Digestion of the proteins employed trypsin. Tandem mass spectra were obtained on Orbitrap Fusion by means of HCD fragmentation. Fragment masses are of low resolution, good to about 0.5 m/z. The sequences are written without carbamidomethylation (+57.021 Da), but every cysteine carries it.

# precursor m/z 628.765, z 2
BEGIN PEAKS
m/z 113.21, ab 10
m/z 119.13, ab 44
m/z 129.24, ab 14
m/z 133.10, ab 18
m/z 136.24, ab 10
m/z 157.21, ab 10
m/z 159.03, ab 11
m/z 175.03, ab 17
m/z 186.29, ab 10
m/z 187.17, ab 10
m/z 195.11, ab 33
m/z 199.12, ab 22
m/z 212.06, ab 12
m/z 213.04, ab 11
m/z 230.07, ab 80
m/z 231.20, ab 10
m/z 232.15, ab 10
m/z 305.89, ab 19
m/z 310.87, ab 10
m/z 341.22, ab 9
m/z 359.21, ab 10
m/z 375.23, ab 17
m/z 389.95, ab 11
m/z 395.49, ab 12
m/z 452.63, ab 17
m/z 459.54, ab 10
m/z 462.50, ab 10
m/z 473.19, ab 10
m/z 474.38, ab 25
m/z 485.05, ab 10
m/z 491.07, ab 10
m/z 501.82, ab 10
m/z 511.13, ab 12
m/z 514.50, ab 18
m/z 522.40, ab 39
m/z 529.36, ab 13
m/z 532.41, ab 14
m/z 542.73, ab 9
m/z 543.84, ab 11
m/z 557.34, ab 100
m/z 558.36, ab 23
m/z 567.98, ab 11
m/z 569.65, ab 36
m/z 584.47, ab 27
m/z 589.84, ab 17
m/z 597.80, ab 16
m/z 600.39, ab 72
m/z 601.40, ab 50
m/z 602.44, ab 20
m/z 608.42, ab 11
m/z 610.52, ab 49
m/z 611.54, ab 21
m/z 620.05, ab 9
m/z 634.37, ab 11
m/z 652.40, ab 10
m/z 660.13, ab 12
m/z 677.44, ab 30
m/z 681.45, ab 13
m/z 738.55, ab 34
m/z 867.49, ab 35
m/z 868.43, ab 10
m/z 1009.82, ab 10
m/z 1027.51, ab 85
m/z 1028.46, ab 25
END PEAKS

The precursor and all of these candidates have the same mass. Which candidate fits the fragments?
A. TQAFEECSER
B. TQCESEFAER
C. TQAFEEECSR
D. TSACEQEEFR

The answer is TQCESEFAER, option B. b and y ions that find a matching peak: 4 for A, 9 for B, 4 for C and 2 for D.

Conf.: 99%
Peak annotations:
157.21: y1-H2O
175.03: y1
212.06: b2-H2O
230.07: b2
375.23: y3
514.50: y8^2
522.40: y4
620.05: parent-H2O^2
634.37: y5-NH3
738.55: y6
867.49: y7
868.43: y7+i
1027.51: y8
1028.46: y8+i